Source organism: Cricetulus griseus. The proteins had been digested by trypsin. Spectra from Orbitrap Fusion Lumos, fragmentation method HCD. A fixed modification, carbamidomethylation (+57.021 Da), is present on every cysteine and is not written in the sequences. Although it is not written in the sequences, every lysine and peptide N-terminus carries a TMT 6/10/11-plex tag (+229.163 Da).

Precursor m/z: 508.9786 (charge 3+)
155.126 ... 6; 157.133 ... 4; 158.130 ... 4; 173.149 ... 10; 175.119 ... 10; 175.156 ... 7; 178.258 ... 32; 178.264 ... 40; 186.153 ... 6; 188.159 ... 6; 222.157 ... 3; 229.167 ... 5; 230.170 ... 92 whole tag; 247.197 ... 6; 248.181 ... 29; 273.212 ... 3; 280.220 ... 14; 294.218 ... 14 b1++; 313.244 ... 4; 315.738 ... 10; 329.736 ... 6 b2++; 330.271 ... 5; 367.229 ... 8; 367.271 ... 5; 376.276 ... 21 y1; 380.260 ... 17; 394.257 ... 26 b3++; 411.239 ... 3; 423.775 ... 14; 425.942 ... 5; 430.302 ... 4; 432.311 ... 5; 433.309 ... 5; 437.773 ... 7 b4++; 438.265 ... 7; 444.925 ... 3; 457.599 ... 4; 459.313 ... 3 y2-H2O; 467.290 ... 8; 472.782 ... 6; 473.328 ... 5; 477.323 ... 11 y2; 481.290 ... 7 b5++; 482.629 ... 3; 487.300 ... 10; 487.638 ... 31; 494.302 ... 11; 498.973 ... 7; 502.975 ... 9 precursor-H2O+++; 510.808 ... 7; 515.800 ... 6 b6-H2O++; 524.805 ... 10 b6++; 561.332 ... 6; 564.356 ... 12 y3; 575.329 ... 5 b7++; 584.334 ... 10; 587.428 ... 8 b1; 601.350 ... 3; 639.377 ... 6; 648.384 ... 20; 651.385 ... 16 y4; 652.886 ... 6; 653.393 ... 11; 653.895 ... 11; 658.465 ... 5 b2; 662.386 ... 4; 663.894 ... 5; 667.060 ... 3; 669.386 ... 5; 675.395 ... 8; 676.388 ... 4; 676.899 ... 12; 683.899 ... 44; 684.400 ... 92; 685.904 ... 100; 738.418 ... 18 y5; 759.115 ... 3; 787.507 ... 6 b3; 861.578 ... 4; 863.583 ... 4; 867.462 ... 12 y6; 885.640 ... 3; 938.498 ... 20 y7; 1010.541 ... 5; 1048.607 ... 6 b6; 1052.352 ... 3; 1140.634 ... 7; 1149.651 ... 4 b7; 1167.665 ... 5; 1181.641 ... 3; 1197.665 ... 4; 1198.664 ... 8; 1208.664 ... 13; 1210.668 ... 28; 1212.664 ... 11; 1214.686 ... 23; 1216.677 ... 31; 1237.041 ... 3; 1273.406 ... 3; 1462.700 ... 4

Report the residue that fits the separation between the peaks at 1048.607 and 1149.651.
Measured gap 101.044 versus residue mass 101.048: a match to threonine (T).

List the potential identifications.
KAESSSTK (99%)